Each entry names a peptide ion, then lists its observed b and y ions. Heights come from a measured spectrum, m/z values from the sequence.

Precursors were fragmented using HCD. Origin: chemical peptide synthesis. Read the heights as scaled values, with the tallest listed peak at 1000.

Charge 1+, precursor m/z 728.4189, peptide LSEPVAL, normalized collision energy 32
<pre>
* 201.123   100 "b2"
* 203.139   160 "y2"
* 302.207   70 "y3"
* 330.166   70 "b3"
* 399.260   1000 "y4"
* 427.219   140 "b4"
* 526.287   100 "b5"
* 528.303   40 "y5"
* 597.324   100 "b6"
</pre>

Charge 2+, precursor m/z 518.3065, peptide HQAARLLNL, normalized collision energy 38
<pre>
* 132.102   40 "y1"
* 246.145   70 "y2"
* 266.125   340 "b2"
* 282.654   100 "b5^2"
* 337.162   40 "b3"
* 339.196   50 "b6^2"
* 359.229   10 "y3"
* 395.738   70 "b7^2"
* 408.199   30 "b4"
* 452.759   60 "b8^2"
* 564.300   30 "b5"
* 628.414   40 "y5"
* 677.384   30 "b6"
* 699.451   160 "y6"
* 770.488   1000 "y7"
* 790.468   30 "b7"
* 898.547   960 "y8"
* 904.511   30 "b8"
</pre>

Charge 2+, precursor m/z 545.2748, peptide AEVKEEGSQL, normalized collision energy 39
<pre>
* 132.102   510 "y1"
* 201.087   1000 "b2"
* 260.160   70 "y2"
* 300.155   120 "b3"
* 347.193   10 "y3"
* 404.214   10 "y4"
* 428.250   30 "b4"
* 533.257   20 "y5"
* 557.293   150 "b5"
* 686.336   140 "b6"
* 743.357   190 "b7"
* 790.394   110 "y7"
* 830.389   160 "b8"
* 889.463   110 "y8"
* 958.448   50 "b9"
</pre>

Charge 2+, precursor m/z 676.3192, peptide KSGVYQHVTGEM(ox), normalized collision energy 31
<pre>
* 166.053   1000 "y1"
* 216.134   190 "b2"
* 295.096   120 "y2"
* 352.117   370 "y3"
* 372.224   170 "b4"
* 400.706   140 "b7^2"
* 450.240   70 "b8^2"
* 453.165   680 "y4"
* 500.764   160 "b9^2"
* 529.275   190 "b10^2"
* 535.287   160 "b5"
* 552.233   120 "y5"
* 593.796   900 "b11^2"
* 663.346   200 "b6"
* 689.292   450 "y6"
* 800.405   370 "b7"
* 817.351   110 "y7"
* 899.473   730 "b8"
* 980.414   190 "y8"
* 1000.521   360 "b9"
* 1136.504   190 "y10"
* 1186.585   170 "b11"
* 1223.536   280 "y11"
</pre>

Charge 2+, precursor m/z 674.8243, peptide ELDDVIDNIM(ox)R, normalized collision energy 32
<pre>
* 175.119   200 "y1"
* 243.134   230 "b2"
* 322.154   130 "y2"
* 358.161   40 "b3"
* 389.200   10 "y6^2"
* 435.238   80 "y3"
* 473.188   200 "b4"
* 549.281   320 "y4"
* 572.256   100 "b5"
* 664.308   780 "y5"
* 685.340   10 "b6"
* 777.392   1000 "y6"
* 876.461   190 "y7"
* 991.488   140 "y8"
* 1106.515   300 "y9"
</pre>

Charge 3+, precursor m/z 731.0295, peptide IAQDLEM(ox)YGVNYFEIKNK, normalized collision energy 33
<pre>
* 147.113   210 "y1"
* 185.128   620 "b2"
* 261.156   70 "y2"
* 313.187   150 "b3"
* 389.251   650 "y3"
* 389.727   50 "y6^2"
* 428.214   300 "b4"
* 471.258   100 "y7^2"
* 502.335   530 "y4"
* 528.280   90 "y8^2"
* 541.298   110 "b5"
* 577.814   70 "y9^2"
* 606.325   200 "y10^2"
* 631.377   620 "y5"
* 670.341   110 "b6"
* 687.856   230 "y11^2"
* 761.374   250 "y12^2"
* 778.446   980 "y6"
* 817.376   300 "b7"
* 825.895   170 "y13^2"
* 882.437   210 "y14^2"
* 939.951   230 "y15^2"
* 941.509   620 "y7"
* 1003.980   110 "y16^2"
* 1037.461   110 "b9"
* 1039.499   350 "y17^2"
* 1055.552   1000 "y8"
* 1154.620   230 "y9"
* 1211.642   760 "y10"
* 1374.705   450 "y11"
* 1521.741   80 "y12"
</pre>

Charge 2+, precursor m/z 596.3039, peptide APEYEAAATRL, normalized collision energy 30
<pre>
* 169.097   270 "b2"
* 288.203   30 "y2"
* 298.140   330 "b3"
* 389.251   70 "y3"
* 460.288   210 "y4"
* 461.203   80 "b4"
* 530.757   70 "b10^2"
* 531.325   350 "y5"
* 560.785   1000 "y10^2"
* 590.246   150 "b5"
* 602.362   680 "y6"
* 661.283   60 "b6"
* 731.405   570 "y7"
* 894.468   700 "y8"
* 1023.511   540 "y9"
* 1120.563   30 "y10"
</pre>

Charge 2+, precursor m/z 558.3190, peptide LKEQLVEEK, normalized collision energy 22
<pre>
* 147.113   110 "y1"
* 242.186   520 "b2"
* 276.155   350 "y2"
* 371.229   110 "b3"
* 405.198   160 "y3"
* 499.287   40 "b4"
* 501.777   540 "y8^2"
* 504.266   120 "y4"
* 612.372   80 "b5"
* 617.350   100 "y5"
* 711.440   110 "b6"
* 745.409   170 "y6"
* 840.483   250 "b7"
* 874.452   1000 "y7"
* 969.525   80 "b8"
* 1002.547   20 "y8"
</pre>

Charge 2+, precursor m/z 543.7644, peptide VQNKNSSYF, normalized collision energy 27
<pre>
* 166.086   710 "y1"
* 228.134   490 "b2"
* 329.150   390 "y2"
* 336.177   20 "b6^2"
* 342.177   50 "b3"
* 379.693   80 "b7^2"
* 416.182   20 "y3"
* 430.201   40 "y7^2"
* 461.225   60 "b8^2"
* 470.272   20 "b4"
* 494.230   200 "y8^2"
* 584.315   50 "b5"
* 617.257   30 "y5"
* 671.347   70 "b6"
* 745.352   120 "y6"
* 758.379   460 "b7"
* 859.394   1000 "y7"
* 921.442   310 "b8"
* 987.453   90 "y8"
</pre>